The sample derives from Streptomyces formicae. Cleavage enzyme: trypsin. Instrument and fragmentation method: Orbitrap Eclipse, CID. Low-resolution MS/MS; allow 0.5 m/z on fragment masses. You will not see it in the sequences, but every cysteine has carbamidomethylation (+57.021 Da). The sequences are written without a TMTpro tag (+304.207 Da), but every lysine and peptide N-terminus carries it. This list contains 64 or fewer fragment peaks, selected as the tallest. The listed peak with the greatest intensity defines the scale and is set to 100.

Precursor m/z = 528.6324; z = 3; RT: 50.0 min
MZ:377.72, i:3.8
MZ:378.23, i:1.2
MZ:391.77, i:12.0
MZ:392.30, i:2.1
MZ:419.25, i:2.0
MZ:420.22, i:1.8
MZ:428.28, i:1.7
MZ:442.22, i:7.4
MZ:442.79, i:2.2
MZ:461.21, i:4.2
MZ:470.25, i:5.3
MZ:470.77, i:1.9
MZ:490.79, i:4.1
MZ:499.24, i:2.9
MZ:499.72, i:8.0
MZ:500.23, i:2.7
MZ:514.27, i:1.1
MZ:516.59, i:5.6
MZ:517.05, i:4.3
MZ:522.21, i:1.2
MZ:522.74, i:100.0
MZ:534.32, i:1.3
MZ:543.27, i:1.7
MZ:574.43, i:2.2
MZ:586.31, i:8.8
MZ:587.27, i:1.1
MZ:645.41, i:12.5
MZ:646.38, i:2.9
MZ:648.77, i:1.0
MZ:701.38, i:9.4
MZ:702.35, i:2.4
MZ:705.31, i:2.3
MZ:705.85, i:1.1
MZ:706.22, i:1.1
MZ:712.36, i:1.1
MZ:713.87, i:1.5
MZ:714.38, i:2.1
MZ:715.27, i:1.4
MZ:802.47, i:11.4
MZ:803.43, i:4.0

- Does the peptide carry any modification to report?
  No, there is none to report.

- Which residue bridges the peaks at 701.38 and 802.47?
  The residue matching the gap of 101.09 is threonine (T), residue mass 101.05.

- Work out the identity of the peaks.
  - 391.77: b5(2+)
- 442.22: b6(2+)
- 470.25: y8(2+)
- 499.72: b7(2+)
- 522.74: prec-H2O(3+)
- 574.43: b3
- 586.31: y5
- 587.27: y5 isotope
- 645.41: b4
- 646.38: b4 isotope
- 701.38: y6
- 702.35: y6 isotope
- 705.31: b11(2+)
- 802.47: y7
- 803.43: y7 isotope

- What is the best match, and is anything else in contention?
  IVGAHTDSPNLR
Assignment confidence: 99%
Also possible: none found

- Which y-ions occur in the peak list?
  y5, y6, y7 and y8.

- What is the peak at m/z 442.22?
  The peak at m/z 442.22 comes from b6(2+), that is, the first 6 residues (IVGAHT), charge 2+.

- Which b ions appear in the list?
  b3, b4, b5, b6, b7 and b11.